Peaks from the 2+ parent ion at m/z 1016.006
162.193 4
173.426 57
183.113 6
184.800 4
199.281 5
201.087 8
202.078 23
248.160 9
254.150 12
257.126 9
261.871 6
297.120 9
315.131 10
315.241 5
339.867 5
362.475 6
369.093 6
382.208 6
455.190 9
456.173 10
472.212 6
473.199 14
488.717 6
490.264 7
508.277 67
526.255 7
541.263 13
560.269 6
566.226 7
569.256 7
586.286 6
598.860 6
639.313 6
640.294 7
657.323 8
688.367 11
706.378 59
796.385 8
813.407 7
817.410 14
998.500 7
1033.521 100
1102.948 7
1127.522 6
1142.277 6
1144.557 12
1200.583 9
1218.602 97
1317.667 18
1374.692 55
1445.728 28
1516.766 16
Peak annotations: 248.16 is y2, 508.28 is y4, 706.38 is y6, 1033.52 is y9, 1218.60 is y11, 1317.67 is y12, 1374.69 is y13, 1445.73 is y14, 1516.77 is y15, 586.29 is b6, 657.32 is b7, 813.41 is b9, 998.50 is b11, 490.26 is y4-H2O, 688.37 is y6-H2O, 817.41 is y7-H2O, 1144.56 is y10-NH3, 1200.58 is y11-H2O, 183.11 is b2-H2O, 254.15 is b3-H2O, 569.26 is b6-NH3, 639.31 is b7-H2O, 640.29 is b7-NH3, 796.39 is b9-NH3, 201.09 is int(AE), 257.13 is int(NAA), 297.12 is int(AEN-H2O), 315.13 is int(AEN), 382.21 is int(VGQP), 526.26 is int(PTEPT), 560.27 is int(PTPYT)
ID: LSAENAAGVGQPTEPTPYTK (fairly confident)
Chemical formula: C88H139N23O32; Monoisotopic mass: 2029.9956 Da; Matched intensity: 75%; Neutral mass: 2029.997 Da; Residues the ladder does not order: L1-N5, G10-Q11, P12-E14, P15-T16, P17-Y18, T19-K20

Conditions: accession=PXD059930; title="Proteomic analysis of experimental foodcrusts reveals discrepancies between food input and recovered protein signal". enzyme=trypsin. The instrument in this experiment was Orbitrap Fusion; ions were fragmented by HCD.